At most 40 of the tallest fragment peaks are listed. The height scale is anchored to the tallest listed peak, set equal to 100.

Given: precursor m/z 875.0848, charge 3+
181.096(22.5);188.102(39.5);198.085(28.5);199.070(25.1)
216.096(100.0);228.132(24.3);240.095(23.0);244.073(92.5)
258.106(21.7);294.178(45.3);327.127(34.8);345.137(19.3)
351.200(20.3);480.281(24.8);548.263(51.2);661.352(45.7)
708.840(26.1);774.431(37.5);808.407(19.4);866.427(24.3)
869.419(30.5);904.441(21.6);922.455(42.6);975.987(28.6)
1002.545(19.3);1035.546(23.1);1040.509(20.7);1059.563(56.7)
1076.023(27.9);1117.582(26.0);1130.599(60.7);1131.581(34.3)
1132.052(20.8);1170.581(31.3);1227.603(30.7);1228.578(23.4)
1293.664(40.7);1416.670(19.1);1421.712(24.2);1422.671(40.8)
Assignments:
294.178,y2
480.281,y4
808.407,y7
922.455,y8
1035.546,y9
1422.671,y12
975.987,y17^2
1040.509,y18^2
1076.023,y19^2
216.096,b2
345.137,b3
661.352,y6-H2O
904.441,y8-H2O
198.085,b2-H2O
199.070,b2-NH3
327.127,b3-H2O
188.102,a2
228.132,internal LN
240.095,internal EQ-H2O
258.106,internal EQ
Putative peptide: NTEQAETLADKSD[Carbamidomethyl]QLNEQASVFK (moderate)
Neutral mass: 2622.233 Da

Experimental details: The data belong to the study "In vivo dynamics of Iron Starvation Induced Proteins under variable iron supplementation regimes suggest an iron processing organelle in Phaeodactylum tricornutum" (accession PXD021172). Source organism: Phaeodactylum tricornutum. Sample details: material: cells. Proteolysis: trypsin. Analysis was carried out on Q Exactive Plus.